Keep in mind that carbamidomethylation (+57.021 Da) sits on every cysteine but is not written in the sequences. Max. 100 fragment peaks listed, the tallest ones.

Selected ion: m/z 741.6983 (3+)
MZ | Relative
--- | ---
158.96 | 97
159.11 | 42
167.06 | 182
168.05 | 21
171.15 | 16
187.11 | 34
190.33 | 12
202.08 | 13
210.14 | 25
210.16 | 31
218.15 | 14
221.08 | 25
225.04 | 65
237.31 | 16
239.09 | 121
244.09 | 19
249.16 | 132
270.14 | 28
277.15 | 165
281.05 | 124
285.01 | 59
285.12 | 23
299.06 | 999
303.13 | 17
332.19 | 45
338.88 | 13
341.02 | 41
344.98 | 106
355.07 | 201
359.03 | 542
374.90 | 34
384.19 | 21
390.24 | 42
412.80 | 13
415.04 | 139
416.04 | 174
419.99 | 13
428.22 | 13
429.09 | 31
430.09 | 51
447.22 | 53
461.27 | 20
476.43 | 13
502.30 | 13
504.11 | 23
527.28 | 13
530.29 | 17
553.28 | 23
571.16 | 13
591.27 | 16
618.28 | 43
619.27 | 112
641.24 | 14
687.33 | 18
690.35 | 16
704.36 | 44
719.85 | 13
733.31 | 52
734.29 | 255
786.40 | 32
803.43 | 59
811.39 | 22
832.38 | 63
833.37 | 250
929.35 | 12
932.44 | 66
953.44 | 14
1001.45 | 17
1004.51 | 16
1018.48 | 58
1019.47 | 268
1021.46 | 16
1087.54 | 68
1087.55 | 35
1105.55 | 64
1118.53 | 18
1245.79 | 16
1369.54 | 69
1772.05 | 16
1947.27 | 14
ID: IYLANEVSNTVSVVDGN(deam)DNAK
Confidence in the match: 0.95
Alternatives: none close
Elemental formula: C94H151N25O37
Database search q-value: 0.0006
Protein: 40-residue YVTN family beta-propeller repeat protein (NVIE_012200, A0A060HIV7)
Protein positions: 68-88
Taxon: Nitrososphaera viennensis
Matched peaks:
  218.15 y2+
  332.19 y3+
  447.22 y4+
  619.27 y6+
  734.29 y7+
  833.37 y8+
  932.44 y9+
  1019.47 y10+
  1118.53 y11+
  277.15 b2+
  390.24 b3+
  461.27 b4+
  704.36 b6+
  803.43 b7+
  1004.51 b9+
  1105.55 b10+
  1001.45 y10-H2O+
  687.33 b6-NH3+
  786.40 b7-NH3+
  1087.55 b10-H2O+
  249.16 a2+
  285.12 internal SNT-H2O
  303.13 internal SNT
  428.22 internal LANE

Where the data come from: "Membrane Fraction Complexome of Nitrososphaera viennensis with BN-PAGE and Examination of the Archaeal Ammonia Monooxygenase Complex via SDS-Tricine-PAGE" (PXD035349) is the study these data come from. The sample was taken from Nitrososphaera viennensis EN76. Sample details: strain: EN76; material: membrane fraction; medium: freshwater medium with ammonium chloride and pyruvate; setting: continuous bioreactor culture; extract: n-dodecyl-beta-D-maltoside solubilised membrane proteins, gel bands. enzyme=trypsin. What were the spectra measured on? Q Exactive HF. Fragments with a clear isotope pattern were recalculated as singly charged ions.